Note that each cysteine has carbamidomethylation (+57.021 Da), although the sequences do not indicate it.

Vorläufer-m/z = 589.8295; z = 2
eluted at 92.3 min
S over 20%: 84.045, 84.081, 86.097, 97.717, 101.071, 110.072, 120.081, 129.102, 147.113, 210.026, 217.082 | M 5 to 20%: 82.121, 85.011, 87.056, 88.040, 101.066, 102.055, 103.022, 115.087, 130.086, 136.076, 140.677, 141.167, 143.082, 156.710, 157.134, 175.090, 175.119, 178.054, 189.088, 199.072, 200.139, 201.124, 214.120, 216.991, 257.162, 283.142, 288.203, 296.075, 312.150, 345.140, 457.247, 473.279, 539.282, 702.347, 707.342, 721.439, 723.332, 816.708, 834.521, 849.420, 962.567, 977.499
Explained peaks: 84.045 is immonium E-H2O, 84.081 is immonium K-NH3, 86.097 is immonium L/I, 101.071 is immonium Q, 102.055 is immonium E, 120.081 is immonium F, 129.102 is y1-H2O+, 130.086 is y1-NH3+, 147.113 is y1+, 189.088 is a2+, 199.072 is b2-H2O+, 217.082 is b2+, 345.140 is b3+, 473.279 is y8-NH3++, 721.439 is y6+, 834.521 is y7+
ID: SEQLGTLFRK
Match probability: 90%
Other possibilities: none
Modified residues: none; Molecular formula: C52H87N15O16; Calculated mass: 1177.6455 Da; Mass error: -0.9 ppm; Backbone bonds with an ion: 4 of 9; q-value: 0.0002; Measured neutral mass: 1177.644 Da; Stretches of unproven order: S1-E2, G5-R9

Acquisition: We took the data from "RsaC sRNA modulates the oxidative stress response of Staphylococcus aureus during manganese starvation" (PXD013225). Organism(s): Staphylococcus aureus. Experimental condition: material: cytoplasmic proteins; method: label-free nanoLC-MS/MS. enzyme=trypsin.